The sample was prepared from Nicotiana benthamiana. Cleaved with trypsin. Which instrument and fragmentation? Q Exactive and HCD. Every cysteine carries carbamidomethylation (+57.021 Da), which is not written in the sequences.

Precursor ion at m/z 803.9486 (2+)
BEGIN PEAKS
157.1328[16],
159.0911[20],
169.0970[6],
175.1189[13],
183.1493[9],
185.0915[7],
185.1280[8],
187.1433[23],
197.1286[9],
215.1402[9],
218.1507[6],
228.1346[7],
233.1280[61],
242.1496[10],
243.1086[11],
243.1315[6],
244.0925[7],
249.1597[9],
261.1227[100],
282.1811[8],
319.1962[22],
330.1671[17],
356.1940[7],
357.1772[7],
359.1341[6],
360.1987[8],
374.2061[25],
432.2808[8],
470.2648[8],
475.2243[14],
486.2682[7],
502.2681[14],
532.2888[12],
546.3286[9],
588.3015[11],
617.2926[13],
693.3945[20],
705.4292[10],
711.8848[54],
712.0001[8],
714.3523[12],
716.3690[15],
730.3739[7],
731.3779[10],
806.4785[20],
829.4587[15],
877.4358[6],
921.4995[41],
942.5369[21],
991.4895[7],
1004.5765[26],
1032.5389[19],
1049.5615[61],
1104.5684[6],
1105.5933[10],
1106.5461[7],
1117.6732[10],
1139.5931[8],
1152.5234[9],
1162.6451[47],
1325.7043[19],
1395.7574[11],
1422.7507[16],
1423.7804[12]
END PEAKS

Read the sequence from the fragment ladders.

At charge 2+, a precursor m/z of 803.9486 gives a neutral mass of 1605.883 Da.

y series read C-terminus first; origin at water plus a proton (19.018):
y2 218.1507: +199.1329 = possibly A + K
y3 319.1962: +101.0455 = T
y4 432.2808: +113.0846 = L/I
y5 546.3286: +114.0478 = N
y6 693.3945: +147.0659 = F
y7 806.4785: +113.0840 = L/I
y8 921.4995: +115.0210 = D
y9 1049.5615: +128.0620 = Q
y10 1162.6451: +113.0836 = L/I
y11 1325.7043: +163.0592 = Y
y12 1422.7507: +97.0464 = P
From: last y ion; to: whole peptide (MH+); difference: 184.14 = possibly A + L/I

The b-ion series, read from the N-terminus, with a start of 1.007 (one proton):
b2 185.1280: +184.1207 = possibly A + L/I
b3 282.1811: +97.0531 = P

Putting the steps together: {184.1207}PYLQDLFNLT{199.1329}. This is not a full sequence. Leu and Ile weigh the same, so both are written L.

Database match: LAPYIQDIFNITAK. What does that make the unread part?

184.1207 = LA (calculated 184.121)
199.1329 = AK (calculated 199.132)
Total: 1605.877 Da calculated, 1605.883 Da from the precursor.

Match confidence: 0.99
Fragment annotation:
* 157.1328 = a2
* 185.1280 = b2
* 218.1507 = y2
* 282.1811 = b3
* 319.1962 = y3
* 357.1772 = int. IQD
* 374.2061 = int. PYI
* 432.2808 = y4
* 502.2681 = int. PYIQ
* 546.3286 = y5
* 617.2926 = int. PYIQD
* 693.3945 = y6
* 711.8848 = y12²⁺
* 730.3739 = int. PYIQDI
* 806.4785 = y7
* 921.4995 = y8
* 1032.5389 = y9-NH3
* 1049.5615 = y9
* 1162.6451 = y10
* 1325.7043 = y11
* 1422.7507 = y12